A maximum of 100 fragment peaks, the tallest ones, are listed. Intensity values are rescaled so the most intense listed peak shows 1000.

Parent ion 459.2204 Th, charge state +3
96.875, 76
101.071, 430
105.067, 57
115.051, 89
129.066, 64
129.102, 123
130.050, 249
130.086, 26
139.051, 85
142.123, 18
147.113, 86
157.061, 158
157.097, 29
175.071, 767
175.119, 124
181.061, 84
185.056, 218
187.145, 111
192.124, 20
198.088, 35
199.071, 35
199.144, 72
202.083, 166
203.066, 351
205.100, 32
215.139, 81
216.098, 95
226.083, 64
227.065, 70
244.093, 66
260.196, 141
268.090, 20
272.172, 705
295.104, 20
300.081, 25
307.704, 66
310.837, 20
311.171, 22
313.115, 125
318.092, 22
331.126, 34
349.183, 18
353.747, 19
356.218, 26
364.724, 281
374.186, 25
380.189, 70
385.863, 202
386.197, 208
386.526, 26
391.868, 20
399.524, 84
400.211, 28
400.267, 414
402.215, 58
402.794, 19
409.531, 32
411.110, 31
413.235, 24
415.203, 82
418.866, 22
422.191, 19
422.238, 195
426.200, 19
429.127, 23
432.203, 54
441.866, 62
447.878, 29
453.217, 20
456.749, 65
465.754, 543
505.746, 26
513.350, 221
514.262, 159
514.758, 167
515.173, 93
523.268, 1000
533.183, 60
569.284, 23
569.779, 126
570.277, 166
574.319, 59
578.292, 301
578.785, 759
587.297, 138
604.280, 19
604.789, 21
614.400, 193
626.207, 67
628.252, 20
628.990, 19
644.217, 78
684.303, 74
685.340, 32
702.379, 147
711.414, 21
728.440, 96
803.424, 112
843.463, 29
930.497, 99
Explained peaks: 101.071 [immonium Q], 175.071 [a2], 175.119 [y1], 185.056 [b2-H2O], 187.145 [internal TI-CO], 192.124 [y3-NH3^2+], 198.088 [internal SQ-H2O], 203.066 [b2], 215.139 [internal TI], 216.098 [internal SQ], 244.093 [internal QD], 272.172 [y2], 300.081 [internal DSD-H2O], 307.704 [y5^2+], 313.115 [b3-H2O], 318.092 [internal DSD], 331.126 [b3], 349.183 [y9^3+], 364.724 [y6^2+], 391.868 [y10^3+], 400.267 [y3], 413.235 [y7-H2O^2+], 422.238 [y7^2+], 429.127 [b4-NH3], 453.217 [precursor-H2O^3+], 456.749 [y8-H2O^2+], 465.754 [y8^2+], 513.350 [y4], 514.262 [y9-H2O^2+], 514.758 [y9-NH3^2+], 515.173 [b5-H2O], 523.268 [y9^2+], 533.183 [b5], 578.292 [y10-H2O^2+], 578.785 [y10-NH3^2+], 587.297 [y10^2+], 614.400 [y5], 711.414 [y6-NH3], 728.440 [y6], 843.463 [y7], 930.497 [y8]
Putative IDs:
1) DSQDSDNTIKPR, almost certain, 99%
PTMs: none
Precursor error: +1.3 ppm
Matched intensity: 68%
Neutral mass: 1374.639 Da
Order taken from the database: D1-S2

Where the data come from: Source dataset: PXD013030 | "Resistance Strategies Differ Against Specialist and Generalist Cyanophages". The sample: organism: Synechococcus; treatment: cyanophage infection. Proteins were cut into peptides with trypsin. Fragment spectra were generated by HCD and measured on Q Exactive.